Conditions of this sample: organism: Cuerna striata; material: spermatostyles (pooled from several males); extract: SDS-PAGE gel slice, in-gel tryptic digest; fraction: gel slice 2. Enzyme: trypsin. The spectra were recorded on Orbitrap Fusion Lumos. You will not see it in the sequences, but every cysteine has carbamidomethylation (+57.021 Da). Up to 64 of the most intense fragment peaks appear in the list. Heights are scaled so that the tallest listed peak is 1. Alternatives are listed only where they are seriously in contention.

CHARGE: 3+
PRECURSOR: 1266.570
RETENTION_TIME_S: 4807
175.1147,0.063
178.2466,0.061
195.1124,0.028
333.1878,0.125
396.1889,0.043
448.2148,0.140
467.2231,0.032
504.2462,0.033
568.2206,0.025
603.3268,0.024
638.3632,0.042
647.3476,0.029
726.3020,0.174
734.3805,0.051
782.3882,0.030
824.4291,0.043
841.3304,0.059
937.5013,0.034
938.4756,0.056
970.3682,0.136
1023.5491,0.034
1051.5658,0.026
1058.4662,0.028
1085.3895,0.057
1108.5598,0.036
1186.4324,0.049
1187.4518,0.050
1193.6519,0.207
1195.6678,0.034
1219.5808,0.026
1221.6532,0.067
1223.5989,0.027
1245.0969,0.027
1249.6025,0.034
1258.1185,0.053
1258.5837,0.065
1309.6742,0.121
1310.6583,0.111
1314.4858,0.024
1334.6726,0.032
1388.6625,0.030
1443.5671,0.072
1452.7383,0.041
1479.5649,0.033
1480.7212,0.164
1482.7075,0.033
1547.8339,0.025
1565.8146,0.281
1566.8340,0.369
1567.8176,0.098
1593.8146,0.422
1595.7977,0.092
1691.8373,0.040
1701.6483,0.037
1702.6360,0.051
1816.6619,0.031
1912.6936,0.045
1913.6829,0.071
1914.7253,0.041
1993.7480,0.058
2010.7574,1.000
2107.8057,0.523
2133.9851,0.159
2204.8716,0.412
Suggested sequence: IGSN[Deamidated]GIAVVRPEDGGGLPPPPDEEEQTDEDYDDSAR [tentative]
Assigned peaks: 195.11 [int(PP)] | 333.19 [y3+] | 448.21 [y4+] | 504.25 [int(PPPPD)] | 568.22 [int(PPDEE)] | 726.30 [y6+] | 841.33 [y7+] | 970.37 [y8+] | 1085.39 [y9+] | 1186.43 [y10+] | 1309.67 [b13+] | 1314.49 [y11+] | 1443.57 [y12+] | 1452.74 [a16+] | 1480.72 [b16+] | 1565.81 [a17+] | 1593.81 [b17+] | 1701.65 [y14+] | 1816.66 [y15+] | 1913.68 [y16+] | 1993.75 [y17-NH3+] | 2010.76 [y17+] | 2107.81 [y18+] | 2204.87 [y19+]